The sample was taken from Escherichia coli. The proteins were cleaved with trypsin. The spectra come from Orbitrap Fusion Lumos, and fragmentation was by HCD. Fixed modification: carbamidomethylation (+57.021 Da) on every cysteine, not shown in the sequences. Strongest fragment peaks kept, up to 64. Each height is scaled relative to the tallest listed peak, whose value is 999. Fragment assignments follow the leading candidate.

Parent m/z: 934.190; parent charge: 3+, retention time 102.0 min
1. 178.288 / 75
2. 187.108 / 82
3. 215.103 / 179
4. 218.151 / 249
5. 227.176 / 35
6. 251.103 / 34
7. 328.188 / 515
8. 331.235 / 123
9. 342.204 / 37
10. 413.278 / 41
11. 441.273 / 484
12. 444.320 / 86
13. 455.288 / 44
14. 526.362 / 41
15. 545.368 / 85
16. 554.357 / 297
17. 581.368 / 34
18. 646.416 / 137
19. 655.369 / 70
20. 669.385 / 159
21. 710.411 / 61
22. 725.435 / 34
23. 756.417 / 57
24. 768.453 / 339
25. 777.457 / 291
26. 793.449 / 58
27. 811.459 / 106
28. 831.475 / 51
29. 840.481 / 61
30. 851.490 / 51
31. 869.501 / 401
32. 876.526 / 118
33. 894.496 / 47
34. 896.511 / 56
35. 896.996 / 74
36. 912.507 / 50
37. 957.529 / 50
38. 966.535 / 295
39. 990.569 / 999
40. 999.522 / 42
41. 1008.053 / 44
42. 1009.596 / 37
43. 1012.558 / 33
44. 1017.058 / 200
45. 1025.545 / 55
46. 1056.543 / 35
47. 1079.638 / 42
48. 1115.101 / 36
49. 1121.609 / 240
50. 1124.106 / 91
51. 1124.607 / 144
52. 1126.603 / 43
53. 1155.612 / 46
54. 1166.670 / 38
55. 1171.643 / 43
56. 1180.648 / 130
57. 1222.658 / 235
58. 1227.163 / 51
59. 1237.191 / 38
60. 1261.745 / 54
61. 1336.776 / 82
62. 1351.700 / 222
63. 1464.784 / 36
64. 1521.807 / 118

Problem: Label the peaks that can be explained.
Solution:
218.151 → y2 +AK
331.235 → y3 +I
444.320 → y4 +L
545.368 → y5 +T
646.416 → y6 +T
777.457 → y7 +M
876.526 → y8 +V
990.569 → y10 +GG
1121.609 → y11 +M
1222.658 → y12 +T
1351.700 → y13 +E
1464.784 → y14 +I
1521.807 → y15 +G
1017.058 → y20++
1124.106 → y22++ +DV
1180.648 → y23++ +L
1237.191 → y24++ +L
215.103 → b2 +DV
328.188 → b3 +L
441.273 → b4 +L
554.357 → b5 +L
669.385 → b6 +D
768.453 → b7 +V
869.501 → b8 +T
1079.638 → b10 +PL
1166.670 → b11 +S
1336.776 → b13 +LG
957.529 → y19-H2O++
1008.053 → y20-H2O++
1115.101 → y22-H2O++
1171.643 → y23-H2O++
851.490 → b8-H2O
1261.745 → b12-H2O
187.108 → a2
413.278 → a4
526.362 → a5
227.176 → int LL
342.204 → int LLD
455.288 → int LLLD
581.368 → int PLSLGI
1124.607 → y22++ iso1

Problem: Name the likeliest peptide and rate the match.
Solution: DVLLLDVTPLSLGIETMGGVMTTLIAK, very strong, 99%

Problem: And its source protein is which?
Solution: Chaperone protein DnaK (dnaK, P0A6Z0), residues 388 to 414.

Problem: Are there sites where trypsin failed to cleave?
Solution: None were missed.

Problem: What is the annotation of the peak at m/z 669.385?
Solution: The signal at m/z 669.385 corresponds to b6, namely the first 6 residues (DVLLLD), charge 1+.

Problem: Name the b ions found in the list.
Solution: b2, b3, b4, b5, b6, b7, b8, b10, b11 and b13.